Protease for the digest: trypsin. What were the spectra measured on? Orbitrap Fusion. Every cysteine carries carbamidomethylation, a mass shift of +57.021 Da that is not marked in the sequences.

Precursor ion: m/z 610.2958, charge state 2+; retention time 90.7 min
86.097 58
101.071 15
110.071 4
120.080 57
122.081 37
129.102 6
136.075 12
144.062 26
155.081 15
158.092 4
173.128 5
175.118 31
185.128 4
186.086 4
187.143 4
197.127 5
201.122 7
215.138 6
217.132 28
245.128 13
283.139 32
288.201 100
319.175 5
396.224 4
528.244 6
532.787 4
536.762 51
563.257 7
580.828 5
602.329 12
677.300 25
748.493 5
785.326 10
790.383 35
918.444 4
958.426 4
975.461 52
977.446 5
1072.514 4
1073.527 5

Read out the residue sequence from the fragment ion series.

With a charge of 2+, the precursor at m/z 610.2958 amounts to 1218.577 Da as a neutral molecule.

y series, C-terminal end first, starting from the mass of water plus a proton (19.018):
y1 175.118: +156.100 = R
y2 288.201: +113.083 = L/I
y4 563.257: +275.056 = a mass that would fit C(+57.02) + D
y5 677.300: +114.043 = N
y6 790.383: +113.083 = L/I
y7 918.444: +128.061 = Q
y8 975.461: +57.017 = G
y9 1072.514: +97.053 = P
MH+ minus the last y ion: 147.07 = F

Partial sequence: FPGQLN<275.056>LR. Mass does not tell L from I, so L stands for either.

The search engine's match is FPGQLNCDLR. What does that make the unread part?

- C(cam)D: calculated 275.058, observed 275.056
The peptide's calculated mass is 1218.582 Da.

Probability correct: 99%
Marked peaks: immonium L/I at 86.10, immonium Q at 101.07, immonium F at 120.08, PG internal at 155.08, y1-NH3 at 158.09, y1 at 175.12, GQ internal at 186.09, a2 at 217.13, b2 at 245.13, PGQ internal at 283.14, y2 at 288.20, PGQL internal at 396.22, y9-NH3++ at 528.24, y9++ at 536.76, y4 at 563.26, y5 at 677.30, y6 at 790.38, y7 at 918.44, y8 at 975.46, y9 at 1072.51, y9 isotope at 1073.53